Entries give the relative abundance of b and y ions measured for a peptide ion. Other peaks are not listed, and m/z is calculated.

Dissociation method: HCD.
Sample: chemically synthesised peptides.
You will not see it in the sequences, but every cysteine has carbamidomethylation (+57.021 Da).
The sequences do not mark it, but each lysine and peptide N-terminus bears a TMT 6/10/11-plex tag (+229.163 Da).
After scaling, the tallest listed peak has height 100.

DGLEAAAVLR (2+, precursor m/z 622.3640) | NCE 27
[
[175.119,100] y1
[288.203,6] y2
[345.197,52] b1
[387.271,3] y3
[402.219,13] b2
[458.309,5] y4
[515.303,15] b3
[529.346,7] y5
[600.383,47] y6
[644.345,45] b4
[715.382,15] b5
[729.425,13] y7
[786.419,20] b6
[842.509,4] y8
[857.457,37] b7
[899.531,35] y9
[956.525,40] b8
[1069.609,24] b9
]

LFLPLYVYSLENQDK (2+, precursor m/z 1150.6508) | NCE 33
[
[343.254,42] b1
[376.276,45] y1
[490.323,91] b2
[603.407,100] b3
[619.361,7] y3
[700.460,4] b4
[733.404,16] y4
[813.544,14] b5
[849.451,2] y12²⁺
[862.447,10] y5
[975.531,6] y6
[976.607,13] b6
[1062.563,13] y7
[1075.675,10] b7
[1225.626,16] y8
[1238.739,4] b8
[1324.695,9] y9
[1487.758,6] y10
[1567.897,2] b11
[1600.842,2] y11
[1681.940,1] b12
[1697.895,22] y12
[1810.979,3] y13
[1925.026,1] b14
[1958.047,2] y14
]

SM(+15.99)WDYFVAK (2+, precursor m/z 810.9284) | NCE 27
[
[317.202,20] b1
[376.276,68] y1
[447.313,51] y2
[464.238,18] b2
[546.381,22] y3
[693.450,27] y4
[765.344,63] b4
[856.513,100] y5
[928.407,15] b5
[971.540,22] y6
[1075.476,14] b6
[1157.619,16] y7
[1174.544,21] b7
[1245.581,16] b8
]

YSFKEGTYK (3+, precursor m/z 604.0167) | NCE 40
[
[376.276,100] y1
[393.234,92] b1
[480.266,78] b2
[492.800,12] b4²⁺
[539.339,48] y2
[557.321,20] b5²⁺
[585.832,12] b6²⁺
[592.358,13] y6²⁺
[627.334,33] b3
[636.355,11] b7²⁺
[640.387,17] y3
[665.892,8] y7²⁺
[697.408,67] y4
[709.408,23] y8²⁺
[717.887,4] b8²⁺
[826.451,62] y5
]

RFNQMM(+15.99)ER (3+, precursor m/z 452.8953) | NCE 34
[
[175.119,100] y1
[193.639,21] b1²⁺
[267.173,4] b2²⁺
[304.162,25] y2
[324.195,29] b3²⁺
[388.224,48] b4²⁺
[451.197,28] y3
[453.745,62] b5²⁺
[527.262,22] b6²⁺
[533.340,8] b2
[582.237,16] y4
[591.784,25] b7²⁺
[647.383,8] b3
]

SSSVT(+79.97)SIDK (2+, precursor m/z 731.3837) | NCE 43
[
[317.202,29] b1
[376.276,100] y1
[404.234,25] b2
[491.266,32] b3
[590.335,13] b4
[604.387,7] y3
[691.419,47] y4
]

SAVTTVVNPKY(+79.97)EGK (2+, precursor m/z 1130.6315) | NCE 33
[
[317.202,21] b1
[376.276,59] y1
[388.239,44] b2
[433.297,45] y2
[487.308,80] b3
[562.340,28] y3
[588.355,42] b4
[687.365,17] y7²⁺
[689.403,56] b5
[736.899,14] y8²⁺
[788.472,75] b6
[836.957,20] y10²⁺
[887.540,100] b7
[914.487,23] b12²⁺
[937.015,15] y12²⁺
[1001.583,77] b8
[1259.680,84] y6
[1373.723,46] y7
[1472.792,35] y8
[1571.860,16] y9
[1773.955,22] y11
]

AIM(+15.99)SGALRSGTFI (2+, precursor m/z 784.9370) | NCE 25
[
[279.170,24] y2
[301.207,85] b1
[414.291,74] b2
[523.305,41] b8²⁺
[524.271,8] y5
[561.327,28] b3
[566.821,16] b9²⁺
[645.856,28] b11²⁺
[648.359,17] b4
[705.380,18] b5
[719.390,100] b12²⁺
[793.457,11] y7
[889.501,18] b7
[921.515,14] y9
[1008.547,20] y10
[1155.583,17] y11
[1268.667,14] y12
]

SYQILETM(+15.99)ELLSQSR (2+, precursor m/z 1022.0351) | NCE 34
[
[175.119,30] y1
[317.202,40] b1
[477.242,20] y4
[480.266,40] b2
[590.326,10] y5
[608.324,100] b3
[703.410,30] y6
[721.408,80] b4
[834.492,50] b5
[963.535,50] b6
[1064.583,20] b7
[1080.535,10] y9
[1322.662,10] y11
]

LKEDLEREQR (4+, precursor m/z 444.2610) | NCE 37
[
[175.119,21] y1
[294.664,13] y4²⁺
[303.178,29] y2
[343.254,4] b1
[350.760,12] b2²⁺
[359.186,1] y5²⁺
[415.281,13] b3²⁺
[415.728,55] y6²⁺
[432.220,12] y3
[448.275,8] b7³⁺
[472.794,100] b4²⁺
[473.241,4] y7²⁺
[477.930,5] y9³⁺
[491.289,5] b8³⁺
[529.337,11] b5²⁺
[533.975,12] b9³⁺
[537.762,2] y8²⁺
[588.321,4] y4
[593.858,8] b6²⁺
[830.448,1] y6
]